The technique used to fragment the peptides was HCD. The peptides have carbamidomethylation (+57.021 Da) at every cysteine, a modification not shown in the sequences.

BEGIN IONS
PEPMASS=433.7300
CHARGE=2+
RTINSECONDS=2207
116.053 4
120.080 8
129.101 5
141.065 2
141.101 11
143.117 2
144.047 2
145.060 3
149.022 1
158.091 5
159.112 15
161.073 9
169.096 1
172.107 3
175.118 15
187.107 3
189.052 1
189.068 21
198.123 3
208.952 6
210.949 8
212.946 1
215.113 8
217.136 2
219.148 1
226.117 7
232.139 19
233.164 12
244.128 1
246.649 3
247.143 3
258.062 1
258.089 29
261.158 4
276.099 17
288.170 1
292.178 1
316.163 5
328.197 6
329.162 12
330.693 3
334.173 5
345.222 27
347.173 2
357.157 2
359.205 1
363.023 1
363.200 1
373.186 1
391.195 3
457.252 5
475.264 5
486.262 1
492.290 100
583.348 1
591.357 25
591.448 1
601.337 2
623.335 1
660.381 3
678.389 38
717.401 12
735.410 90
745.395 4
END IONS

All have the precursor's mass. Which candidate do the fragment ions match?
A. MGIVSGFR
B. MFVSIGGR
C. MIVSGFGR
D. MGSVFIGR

Answer: D, MGSVFIGR. The b and y ion matches total 4 for A, 3 for B, 3 for C and 10 for D.

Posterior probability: 0.99
Explained peaks:
ion	m/z
y4	492.290
y7	735.410
y6	678.389
b3-H2O	258.089
y3	345.222
y5	591.357
b2	189.068
y2	232.139
b3	276.099
y1	175.118
int SV-CO	159.112
int FI-CO	233.164
y7-H2O	717.401
a2	161.073
y2-NH3	215.113
immonium F	120.080
int GSV-H2O	226.117
y3-NH3	328.197
y1-NH3	158.091
int SVF-H2O	316.163
int SVF	334.173
y4-NH3	475.264
int FI	261.158
int VF	247.143
int GS	145.060
y6-H2O++	330.693
y6-H2O	660.381
y4++	246.649
int SV	187.107
int GSVF	391.195
b4-H2O	357.157
int GSV	244.128
int SV-H2O	169.096
int VF-CO	219.148
y7-H2O++	359.205